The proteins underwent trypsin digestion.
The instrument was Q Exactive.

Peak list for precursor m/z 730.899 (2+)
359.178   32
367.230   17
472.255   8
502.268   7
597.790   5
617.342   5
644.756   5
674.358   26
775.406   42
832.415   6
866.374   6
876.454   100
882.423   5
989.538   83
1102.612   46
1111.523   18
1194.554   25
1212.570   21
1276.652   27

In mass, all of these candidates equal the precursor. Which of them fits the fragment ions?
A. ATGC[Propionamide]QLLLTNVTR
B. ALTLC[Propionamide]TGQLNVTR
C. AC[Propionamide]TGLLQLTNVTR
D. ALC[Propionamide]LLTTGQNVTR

It is D, ALC[Propionamide]LLTTGQNVTR. Matched b and y ions by option: 0 for A, 2 for B, 0 for C and 9 for D.

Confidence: 0.90
Labelled peaks: y8 at 876.454, y9 at 989.538, y10 at 1102.612, y7 at 775.406, b3 at 359.178, y11 at 1276.652, y6 at 674.358, b4 at 472.255, internal C[Propionamide]LLT at 502.268, y5 at 617.342